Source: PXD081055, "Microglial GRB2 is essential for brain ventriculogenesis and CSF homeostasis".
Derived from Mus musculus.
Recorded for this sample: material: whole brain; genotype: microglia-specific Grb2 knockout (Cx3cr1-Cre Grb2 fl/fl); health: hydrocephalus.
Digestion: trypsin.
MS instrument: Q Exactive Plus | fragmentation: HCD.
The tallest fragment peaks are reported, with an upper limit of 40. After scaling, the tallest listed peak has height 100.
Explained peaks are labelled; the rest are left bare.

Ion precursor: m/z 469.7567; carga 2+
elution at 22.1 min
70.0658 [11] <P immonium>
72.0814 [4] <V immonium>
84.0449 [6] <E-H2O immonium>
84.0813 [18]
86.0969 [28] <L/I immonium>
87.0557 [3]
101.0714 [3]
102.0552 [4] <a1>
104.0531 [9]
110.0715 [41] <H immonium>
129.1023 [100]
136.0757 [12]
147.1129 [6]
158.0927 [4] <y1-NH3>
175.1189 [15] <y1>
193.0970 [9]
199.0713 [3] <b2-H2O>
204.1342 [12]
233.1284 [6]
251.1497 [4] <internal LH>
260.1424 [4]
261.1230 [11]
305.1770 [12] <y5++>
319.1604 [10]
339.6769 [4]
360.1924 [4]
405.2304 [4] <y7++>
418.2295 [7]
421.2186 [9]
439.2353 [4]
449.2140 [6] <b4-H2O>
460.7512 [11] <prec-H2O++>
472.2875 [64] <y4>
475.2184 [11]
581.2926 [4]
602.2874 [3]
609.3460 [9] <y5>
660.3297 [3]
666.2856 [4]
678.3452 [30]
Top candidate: ESLHPVTR, 0.98
Molecular formula: C40H67N13O13
Intensity explained: 44%
Bonds covered: 4 of 7
Protein match: RING finger protein 214 (Rnf214, Q8BFU3)
Measured neutral mass: 937.499 Da
Order taken from the database: S2-L3, P5-T7